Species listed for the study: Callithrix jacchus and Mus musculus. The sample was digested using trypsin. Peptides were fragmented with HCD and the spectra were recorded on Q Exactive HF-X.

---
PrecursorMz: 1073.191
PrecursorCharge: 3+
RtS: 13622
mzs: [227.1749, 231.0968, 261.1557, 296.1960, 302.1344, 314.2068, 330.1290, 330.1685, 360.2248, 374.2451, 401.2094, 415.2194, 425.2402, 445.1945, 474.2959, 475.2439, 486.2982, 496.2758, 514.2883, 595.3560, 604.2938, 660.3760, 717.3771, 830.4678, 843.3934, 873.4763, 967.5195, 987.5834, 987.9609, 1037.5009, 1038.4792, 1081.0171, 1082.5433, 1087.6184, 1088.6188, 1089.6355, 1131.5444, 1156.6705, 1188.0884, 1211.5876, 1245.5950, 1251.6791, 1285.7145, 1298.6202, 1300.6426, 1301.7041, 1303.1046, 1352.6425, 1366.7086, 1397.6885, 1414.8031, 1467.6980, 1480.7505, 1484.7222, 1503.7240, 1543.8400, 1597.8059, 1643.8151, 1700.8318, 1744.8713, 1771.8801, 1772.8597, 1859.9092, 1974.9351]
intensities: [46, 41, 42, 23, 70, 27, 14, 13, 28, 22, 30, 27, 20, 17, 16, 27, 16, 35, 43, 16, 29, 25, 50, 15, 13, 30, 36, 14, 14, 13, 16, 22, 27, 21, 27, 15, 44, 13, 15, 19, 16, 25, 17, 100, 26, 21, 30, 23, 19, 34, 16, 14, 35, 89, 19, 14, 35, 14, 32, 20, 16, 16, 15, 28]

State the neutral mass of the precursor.
That works out to 3216.551 Da: (m/z − 1.00728) × 3.

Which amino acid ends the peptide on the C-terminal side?
Residue: lysine (K).

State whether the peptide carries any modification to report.
Yes. Present: deamidation on N21.

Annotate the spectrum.
227.17 = internal IL, 231.10 = internal TE, 261.16 = y2, 296.20 = b3-H2O, 302.13 = internal TEA, 314.21 = b3, 330.13 = internal VDD, 330.17 = internal DIT, 360.22 = y3, 415.22 = internal LTEA, 425.24 = b4-H2O, 445.19 = internal DDIT, 496.28 = b5-H2O, 514.29 = b5, 604.29 = y5, 717.38 = y6, 830.47 = y7, 967.52 = y8, 987.96 = y17 2+, 1037.50 = y18 2+, 1081.02 = y19 2+, 1082.54 = y9, 1131.54 = y20 2+, 1188.09 = y21 2+, 1211.59 = y10, 1245.60 = y22 2+, 1298.62 = y11, 1303.10 = y23 2+, 1352.64 = y24 2+, 1397.69 = y12, 1467.70 = y13-NH3, 1484.72 = y13, 1597.81 = y14, 1744.87 = y15, 1859.91 = y16, 1974.94 = y17

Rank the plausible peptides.
VLTEAVDDITSVDDFLSVSEN(deam)HILEDVNK (99%)

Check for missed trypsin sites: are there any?
No missed cleavages.

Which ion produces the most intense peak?
You are looking at y11 at m/z 1298.6202, which corresponds to the last 11 residues (SENHILEDVNK), charge 1+.

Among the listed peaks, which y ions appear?
y2, y3, y5, y6, y7, y8, y9, y10, y11, y12, y13, y14, y15, y16, y17, y18, y19, y20, y21, y22, y23 and y24.

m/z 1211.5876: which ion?
Ion: y10. m/z: 1211.5876. Corresponds to the last 10 residues (ENHILEDVNK), charge 1+.